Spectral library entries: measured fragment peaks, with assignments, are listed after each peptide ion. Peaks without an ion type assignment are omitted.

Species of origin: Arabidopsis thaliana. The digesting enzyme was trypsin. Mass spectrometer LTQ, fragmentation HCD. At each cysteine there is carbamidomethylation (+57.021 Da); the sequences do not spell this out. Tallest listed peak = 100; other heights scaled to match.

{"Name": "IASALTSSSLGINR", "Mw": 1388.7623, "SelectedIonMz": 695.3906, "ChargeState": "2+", "peaks": [[1205.646, 24, "y12"], [1118.612, 11, "y11"], [1047.577, 35, "y10"], [934.494, 100, "y9"], [833.446, 60, "y8"], [746.415, 27, "y7"], [659.388, 14, "y6"], [572.353, 10, "y5"], [459.268, 21, "y4"], [343.197, 37, "b4"], [325.186, 31, "b4-18"], [315.203, 16, "a4"], [289.161, 11, "y2"], [284.196, 26, "int. LGI"], [272.160, 29, "b3"], [254.149, 19, "b3-18"], [230.114, 16, "int. ASA"], [215.139, 32, "int. LT"], [212.102, 13, "int. ASA-18"], [197.128, 13, "int. LT-18"], [187.144, 11, "int. LT-28"], [185.128, 79, "b2"], [175.119, 36, "y1"], [159.076, 11, "int. AS"], [157.133, 42, "a2"]]}
Reliability: firm, 99%

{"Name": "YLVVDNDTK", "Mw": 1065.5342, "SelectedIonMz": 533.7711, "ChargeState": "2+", "peaks": [[790.392, 44, "y7"], [704.355, 12, "b6"], [691.325, 28, "y6"], [592.254, 16, "y5"], [477.229, 11, "y4"], [363.186, 8, "y3"], [277.154, 46, "b2"], [249.159, 95, "a2"], [248.160, 22, "y2"], [147.112, 36, "y1"], [136.075, 100, "imm(Y)"], [130.086, 18, "y1-17"], [129.102, 31, "y1-18"]]}
Reliability: good, 90%